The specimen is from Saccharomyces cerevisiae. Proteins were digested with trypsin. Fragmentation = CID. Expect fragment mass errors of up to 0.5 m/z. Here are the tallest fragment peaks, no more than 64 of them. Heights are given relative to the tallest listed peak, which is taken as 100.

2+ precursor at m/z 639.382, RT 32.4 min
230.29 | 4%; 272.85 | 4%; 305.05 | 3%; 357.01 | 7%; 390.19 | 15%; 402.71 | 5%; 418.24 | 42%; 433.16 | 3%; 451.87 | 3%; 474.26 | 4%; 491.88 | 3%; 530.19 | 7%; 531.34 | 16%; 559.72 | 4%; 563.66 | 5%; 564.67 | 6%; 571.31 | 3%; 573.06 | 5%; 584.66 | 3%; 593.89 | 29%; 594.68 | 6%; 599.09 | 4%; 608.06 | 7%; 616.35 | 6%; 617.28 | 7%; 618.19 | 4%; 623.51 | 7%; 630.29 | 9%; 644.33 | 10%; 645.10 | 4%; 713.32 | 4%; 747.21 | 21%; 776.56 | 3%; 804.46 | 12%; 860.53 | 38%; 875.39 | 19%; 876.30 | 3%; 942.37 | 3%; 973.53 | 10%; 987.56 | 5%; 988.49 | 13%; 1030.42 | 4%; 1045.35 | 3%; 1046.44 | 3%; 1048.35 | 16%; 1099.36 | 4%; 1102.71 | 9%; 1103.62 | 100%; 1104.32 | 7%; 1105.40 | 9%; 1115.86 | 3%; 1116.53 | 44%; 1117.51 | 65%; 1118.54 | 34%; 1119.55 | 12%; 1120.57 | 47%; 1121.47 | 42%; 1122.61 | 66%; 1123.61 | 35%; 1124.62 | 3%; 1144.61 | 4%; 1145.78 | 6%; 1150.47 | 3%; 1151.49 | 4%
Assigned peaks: [(1103.62, "b7+"), (418.24, "b1+"), (860.53, "y7+"), (747.21, "y6+"), (875.39, "b5+"), (531.34, "b2+"), (390.19, "a1+"), (988.49, "b6+"), (804.46, "b4+"), (644.33, "b3+"), (630.29, "precursor-H2O++"), (617.28, "y5-NH3+"), (474.26, "y4+"), (876.30, "b5+ M+1")]
Potential peptides:
* [iTRAQ8plex]-LLLC[Carbamidomethyl]ALDR (prob. 99%)
Molecular formula: C49[13C]7H100N15[15N]O15S
Monoisotopic mass: 1276.7480 Da
Protein match: DNA-directed RNA polymerase II subunit RPB2 (RPB2, P08518)
Protein positions: 385-392
Taxon: Saccharomyces cerevisiae
Measured neutral mass: 1276.749 Da
Residues whose order the peaks leave open: none